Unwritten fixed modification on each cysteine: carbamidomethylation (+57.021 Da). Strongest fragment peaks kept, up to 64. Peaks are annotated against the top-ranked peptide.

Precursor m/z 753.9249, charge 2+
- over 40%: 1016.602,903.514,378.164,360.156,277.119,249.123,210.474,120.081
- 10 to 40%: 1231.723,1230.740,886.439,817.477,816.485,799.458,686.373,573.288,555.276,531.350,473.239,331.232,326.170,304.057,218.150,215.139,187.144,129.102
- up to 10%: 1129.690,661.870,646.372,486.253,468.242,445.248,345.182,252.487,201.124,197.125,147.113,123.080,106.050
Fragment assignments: 147.11 (y1 +K), 218.15 (y2 +A), 331.23 (y3 +I), 531.35 (y5 +SL), 646.37 (y6 +D), 816.49 (y8 +GL), 903.51 (y9 +S), 1016.60 (y10 +L), 1129.69 (y11 +L), 1230.74 (y12 +T), 277.12 (b2 +FE), 378.16 (b3 +T), 129.10 (y1-H2O), 201.12 (y2-NH3), 799.46 (y8-NH3), 360.16 (b3-H2O), 473.24 (b4-H2O), 249.12 (a2), 187.14 (int TL-CO), 215.14 (int TL), 120.08 (imm F)
Proposed peptide: FETLLSGLDSLIAK, 99%
Theoretical neutral mass: 1505.8341 Da | Mass error: +0.8 ppm | Source protein: glutamate-5-semialdehyde dehydrogenase (TGME49_270550, A0A125YZ41) | Protein positions: 122-135

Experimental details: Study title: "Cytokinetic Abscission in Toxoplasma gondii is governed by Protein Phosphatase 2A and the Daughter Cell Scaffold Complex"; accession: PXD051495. Taxon: Toxoplasma gondii. The peptides result from digestion with trypsin. Acquired on Q Exactive HF.